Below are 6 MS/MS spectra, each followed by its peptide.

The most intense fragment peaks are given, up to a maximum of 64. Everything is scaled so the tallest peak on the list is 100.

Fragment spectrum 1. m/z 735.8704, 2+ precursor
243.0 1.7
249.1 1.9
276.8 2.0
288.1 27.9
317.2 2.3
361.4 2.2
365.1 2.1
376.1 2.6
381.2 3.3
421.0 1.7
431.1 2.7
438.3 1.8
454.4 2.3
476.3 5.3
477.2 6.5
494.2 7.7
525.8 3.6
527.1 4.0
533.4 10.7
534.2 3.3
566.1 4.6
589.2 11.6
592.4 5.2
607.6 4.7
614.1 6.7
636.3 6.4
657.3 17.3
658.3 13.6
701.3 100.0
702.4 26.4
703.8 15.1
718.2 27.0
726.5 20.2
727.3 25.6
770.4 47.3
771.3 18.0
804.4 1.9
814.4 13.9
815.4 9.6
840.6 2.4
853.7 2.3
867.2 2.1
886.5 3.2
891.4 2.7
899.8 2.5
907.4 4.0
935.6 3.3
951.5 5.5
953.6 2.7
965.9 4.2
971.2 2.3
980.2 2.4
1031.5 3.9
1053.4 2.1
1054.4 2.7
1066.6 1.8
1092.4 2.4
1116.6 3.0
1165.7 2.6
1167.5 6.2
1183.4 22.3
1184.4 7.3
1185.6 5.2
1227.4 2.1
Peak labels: y2 at 288.1 | y6 at 701.3 | y7 at 814.4 | y8 at 951.5 | y8^2+ at 476.3 | y9^2+ at 533.4 | b5 at 657.3 | b6 at 770.4 | b10 at 1183.4 | a2 at 249.1 | y6 M+1 at 702.4 | b6 M+1 at 771.3 | b10 M+1 at 1184.4
Best match: YIENHIPSNDLR
Certainty: almost certain
Formula: C64H99N19O21
Intensity explained: 53%
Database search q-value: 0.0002
Species: Homo sapiens
Precursor neutral mass: 1469.726 Da
Order not fixed by the main ion series: Y1-E3, P7-D10, L11-R12

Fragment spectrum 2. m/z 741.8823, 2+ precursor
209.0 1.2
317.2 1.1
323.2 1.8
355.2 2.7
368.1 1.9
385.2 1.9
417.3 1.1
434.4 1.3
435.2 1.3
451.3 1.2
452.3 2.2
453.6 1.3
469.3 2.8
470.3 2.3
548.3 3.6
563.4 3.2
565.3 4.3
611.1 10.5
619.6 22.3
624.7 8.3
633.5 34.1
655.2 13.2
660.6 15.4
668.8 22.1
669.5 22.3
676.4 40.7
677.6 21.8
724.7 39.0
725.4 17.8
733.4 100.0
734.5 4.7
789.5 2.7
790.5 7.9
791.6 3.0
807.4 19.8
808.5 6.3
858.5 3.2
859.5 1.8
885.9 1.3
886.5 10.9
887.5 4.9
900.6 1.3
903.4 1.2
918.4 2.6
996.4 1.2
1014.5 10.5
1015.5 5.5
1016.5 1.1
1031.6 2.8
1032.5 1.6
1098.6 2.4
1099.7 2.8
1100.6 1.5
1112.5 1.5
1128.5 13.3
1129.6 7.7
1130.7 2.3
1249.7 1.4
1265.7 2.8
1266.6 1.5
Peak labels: y3 at 355.2 | y4 at 469.3 | y7 at 807.4 | y9 at 1098.6 | b3 at 385.2 | b4 at 548.3 | b5 at 676.4 | b7 at 886.5 | b8 at 1014.5 | b9 at 1128.5 | b10 at 1265.7 | b10^2+ at 633.5 | b11^2+ at 668.8 | y4-17 at 452.3 | y7-18 at 789.5 | y7-17 at 790.5 | y8-17 at 918.4 | a7 at 858.5 | y7-17 M+1 at 791.6 | y7 M+1 at 808.5 | b7 M+1 at 887.5 | b8 M+1 at 1015.5 | b9 M+1 at 1129.6 | b10 M+1 at 1266.6
Best match: NNRYQPLQNHAK
Certainty: almost certain
Formula: C63H99N23O19
Intensity explained: 40%
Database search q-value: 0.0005
Species: Homo sapiens
Precursor neutral mass: 1481.750 Da
Order not fixed by the main ion series: N1-R3, P6-L7

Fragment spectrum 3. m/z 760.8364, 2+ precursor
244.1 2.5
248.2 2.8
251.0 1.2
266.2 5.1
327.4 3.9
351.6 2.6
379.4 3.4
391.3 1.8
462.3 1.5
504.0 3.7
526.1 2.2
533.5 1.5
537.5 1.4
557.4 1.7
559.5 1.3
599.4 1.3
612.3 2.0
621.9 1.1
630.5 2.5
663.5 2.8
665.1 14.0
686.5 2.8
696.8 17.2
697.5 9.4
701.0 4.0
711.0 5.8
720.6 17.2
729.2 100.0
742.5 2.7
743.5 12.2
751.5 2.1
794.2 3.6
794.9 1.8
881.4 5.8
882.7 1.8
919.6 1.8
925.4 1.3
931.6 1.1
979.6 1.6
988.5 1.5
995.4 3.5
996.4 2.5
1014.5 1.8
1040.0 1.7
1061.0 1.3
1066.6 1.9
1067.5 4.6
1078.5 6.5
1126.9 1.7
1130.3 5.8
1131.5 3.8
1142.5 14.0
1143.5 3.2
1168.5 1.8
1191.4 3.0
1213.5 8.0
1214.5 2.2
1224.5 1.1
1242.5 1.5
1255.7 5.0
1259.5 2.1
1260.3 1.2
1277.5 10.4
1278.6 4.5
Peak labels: y2 at 244.1 | y7 at 794.2 | y8 at 881.4 | y9 at 995.4 | y10 at 1142.5 | y11 at 1255.7 | y12^2+ at 696.8 | b3 at 266.2 | b4 at 379.4 | b5 at 526.1 | b11 at 1130.3 | b12 at 1277.5 | b3-18 at 248.2 | b12-18 at 1259.5 | y9 M+1 at 996.4 | y10 M+1 at 1143.5 | b12 M+1 at 1278.6
Best match: GAHIM[Oxidation]NSTC[Carbamidomethyl]AAM[Oxidation]PK
Certainty: almost certain
Formula: C60H101N19O21S3
Intensity explained: 27%
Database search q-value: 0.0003
Species: Homo sapiens
Precursor neutral mass: 1519.658 Da
Order not fixed by the main ion series: G1-A2, T8-A11, P13-K14

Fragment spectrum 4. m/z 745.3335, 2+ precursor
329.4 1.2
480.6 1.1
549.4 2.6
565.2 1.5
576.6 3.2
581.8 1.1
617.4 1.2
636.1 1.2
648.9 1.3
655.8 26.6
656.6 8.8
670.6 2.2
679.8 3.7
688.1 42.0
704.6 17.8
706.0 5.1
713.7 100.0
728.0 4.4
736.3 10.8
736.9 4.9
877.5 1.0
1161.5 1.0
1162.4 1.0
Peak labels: y11^2+ at 688.1 | b8 at 877.5 | precursor-18^2+ at 736.3
Best match: DGRHPQGEQM[Oxidation]YR
Certainty: highly likely
Formula: C60H92N22O21S
Intensity explained: 22%
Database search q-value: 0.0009
Species: Homo sapiens
Precursor neutral mass: 1488.652 Da
Order not fixed by the main ion series: G2-E8, Q9-R12

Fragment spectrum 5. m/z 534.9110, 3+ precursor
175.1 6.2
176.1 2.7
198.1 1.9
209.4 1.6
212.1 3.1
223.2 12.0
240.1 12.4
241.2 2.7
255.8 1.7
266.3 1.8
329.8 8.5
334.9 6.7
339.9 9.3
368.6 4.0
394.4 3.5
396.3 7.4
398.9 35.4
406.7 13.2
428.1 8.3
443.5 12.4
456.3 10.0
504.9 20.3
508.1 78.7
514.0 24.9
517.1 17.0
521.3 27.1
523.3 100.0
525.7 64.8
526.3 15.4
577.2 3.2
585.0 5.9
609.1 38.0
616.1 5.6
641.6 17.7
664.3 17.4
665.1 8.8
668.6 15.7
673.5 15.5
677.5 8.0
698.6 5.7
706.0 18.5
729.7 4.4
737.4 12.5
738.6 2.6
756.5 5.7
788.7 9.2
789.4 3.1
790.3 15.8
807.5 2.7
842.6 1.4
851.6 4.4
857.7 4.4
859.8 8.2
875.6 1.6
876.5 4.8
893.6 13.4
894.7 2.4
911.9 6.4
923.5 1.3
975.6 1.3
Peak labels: y1 at 175.1 | y5 at 668.6 | y5^2+ at 334.9 | y6^2+ at 398.9 | y10^2+ at 609.1 | y11^2+ at 673.5 | y12^2+ at 737.4 | b7 at 807.5 | b2-18 at 240.1 | b12-18^2+ at 706.0 | y7^2+ or b4-18 at 456.3 | y11-18^2+ or a6 at 664.3
Best match: EQESAM[Oxidation]DKHNLER
Certainty: almost certain
Formula: C63H103N21O26S
Intensity explained: 25%
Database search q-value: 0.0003
Species: Homo sapiens
Precursor neutral mass: 1601.711 Da
Order not fixed by the main ion series: S4-D7, H9-E12

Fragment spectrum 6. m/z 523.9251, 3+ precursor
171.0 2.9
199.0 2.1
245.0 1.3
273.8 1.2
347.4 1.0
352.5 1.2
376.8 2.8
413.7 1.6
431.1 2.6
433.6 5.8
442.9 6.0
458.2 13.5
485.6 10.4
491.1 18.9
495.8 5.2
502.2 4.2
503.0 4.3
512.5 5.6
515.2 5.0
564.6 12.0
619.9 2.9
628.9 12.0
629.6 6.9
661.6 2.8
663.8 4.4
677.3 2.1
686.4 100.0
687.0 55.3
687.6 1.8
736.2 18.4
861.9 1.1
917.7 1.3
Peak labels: y7^2+ at 431.1 | y8^2+ at 495.8 | y9^2+ at 564.6 | y9^3+ at 376.8 | y10^2+ at 628.9 | y11^2+ at 686.4 | y11^3+ at 458.2 | y12^2+ at 736.2 | y12^3+ at 491.1 | b2 at 199.0 | y10-18^2+ at 619.9 | y11-18^2+ at 677.3 | a2 at 171.0
Best match: VVDEHESVEQSRR
Certainty: almost certain
Formula: C63H104N22O25
Intensity explained: 62%
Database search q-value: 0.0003
Species: Homo sapiens
Precursor neutral mass: 1568.753 Da
Order not fixed by the main ion series: S7-R13

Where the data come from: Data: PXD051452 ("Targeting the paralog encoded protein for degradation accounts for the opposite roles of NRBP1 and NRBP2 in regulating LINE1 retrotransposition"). This sample is of Homo sapiens origin. The protein sample was treated with trypsin for digestion. Fragment m/z values are accurate only to about 0.5.